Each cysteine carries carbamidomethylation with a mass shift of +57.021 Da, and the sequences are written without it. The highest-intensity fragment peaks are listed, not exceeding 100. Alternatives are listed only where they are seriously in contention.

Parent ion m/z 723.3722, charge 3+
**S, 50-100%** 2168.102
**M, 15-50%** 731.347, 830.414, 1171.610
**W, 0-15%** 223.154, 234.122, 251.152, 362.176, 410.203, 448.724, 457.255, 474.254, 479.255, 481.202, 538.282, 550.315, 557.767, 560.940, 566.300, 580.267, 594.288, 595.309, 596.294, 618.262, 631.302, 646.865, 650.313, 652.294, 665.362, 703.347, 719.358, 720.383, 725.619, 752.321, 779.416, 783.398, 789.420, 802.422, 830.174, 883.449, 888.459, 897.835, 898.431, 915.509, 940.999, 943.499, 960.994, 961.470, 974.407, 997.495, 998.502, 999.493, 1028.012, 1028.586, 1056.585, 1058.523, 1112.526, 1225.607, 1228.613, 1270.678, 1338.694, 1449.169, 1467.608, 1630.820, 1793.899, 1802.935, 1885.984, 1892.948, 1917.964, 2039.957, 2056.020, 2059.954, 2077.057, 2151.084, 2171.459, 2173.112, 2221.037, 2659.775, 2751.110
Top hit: LHDVEHVLIDVGT[Dehydrated]GYYVEK [strong, 85%]
Elemental formula: C100H150N24O30
Monoisotopic mass: 2167.0950 Da
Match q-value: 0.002
Protein: Prefoldin subunit 5 (Pfdn5, Q9WU28)
Species: Mus musculus
Precursor neutral mass: 2167.095 Da
Residues the ladder does not order: V4-E5, G12-Y15, E18-K19
Interpreted peaks: a2 = 223.154, b2 = 251.152, internal HDVE = 481.202, y4 = 538.282, b5 = 594.288, a6 = 703.347, b6 = 731.347, a7 = 802.422, b7 = 830.414, y8 = 898.431, a8 = 915.509, b8 = 943.499, y9 = 997.495, y9 M+1 = 998.502, y18^2 = 1028.012, a9 = 1028.586, b9 = 1056.585, y10 = 1112.526, b10 = 1171.610, y11 = 1225.607, b11 = 1270.678, y12 = 1338.694, b15 = 1630.820, b16 = 1793.899, y16 = 1802.935, b17 = 1892.948, y17 = 1917.964, precursor = 2168.102

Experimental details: Origin (species): Mus musculus. Sample conditions: treatment: proximity-dependent biotinylation of Lima1 interactors; extract: anti-biotin antibody enrichment of biotinylated peptides. Enzyme used for proteolysis: trypsin. Measurements were performed with timsTOF Pro as the instrument. Where isotope peaks gave a fragment's charge, it was converted to its singly charged m/z.